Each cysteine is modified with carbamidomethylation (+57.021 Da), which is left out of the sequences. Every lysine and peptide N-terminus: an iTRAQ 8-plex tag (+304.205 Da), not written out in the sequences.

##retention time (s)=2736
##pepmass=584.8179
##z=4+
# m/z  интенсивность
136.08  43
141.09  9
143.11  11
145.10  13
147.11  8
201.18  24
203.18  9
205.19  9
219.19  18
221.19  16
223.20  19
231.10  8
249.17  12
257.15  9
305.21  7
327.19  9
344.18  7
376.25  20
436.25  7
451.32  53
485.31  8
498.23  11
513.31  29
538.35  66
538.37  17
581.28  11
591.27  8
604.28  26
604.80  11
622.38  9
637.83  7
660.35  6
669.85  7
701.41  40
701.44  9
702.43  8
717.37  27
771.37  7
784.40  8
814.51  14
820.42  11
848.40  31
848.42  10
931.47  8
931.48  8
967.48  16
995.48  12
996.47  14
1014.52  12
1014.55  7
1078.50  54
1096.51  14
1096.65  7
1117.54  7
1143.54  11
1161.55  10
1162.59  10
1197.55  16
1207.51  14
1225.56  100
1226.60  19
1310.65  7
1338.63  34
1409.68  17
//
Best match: AHM(ox)GMFTELAILYSK
How sure: good
Theoretical neutral mass: 2335.2530 Da
Mass error: -4.5 ppm
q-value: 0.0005
Precursor neutral mass: 2335.242 Da
Order not fixed by the main ion series: none
Explained peaks: imm Y = 136.08, internal-TE = 231.10, whole tag = 305.21, internal-TEL = 344.18, b1 = 376.25, y1 = 451.32, a2 = 485.31, b2 = 513.31, y2 = 538.35, b8-18^2 = 604.28, b3 = 660.35, y3 = 701.41, b4 = 717.37, b5-64 = 784.40, y4 = 814.51, b5 = 848.40, b6-64 = 931.47, b6 = 995.48, b7-18 = 1078.50, b7 = 1096.51, b8 = 1225.56, a9 = 1310.65, b9 = 1338.63, b10 = 1409.68

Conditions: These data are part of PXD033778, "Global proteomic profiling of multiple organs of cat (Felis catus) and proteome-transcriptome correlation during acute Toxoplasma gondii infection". organism=Felis catus. The sample: time: 7 days post-infection. The proteins were cleaved with trypsin. Instrument used: TripleTOF 5600.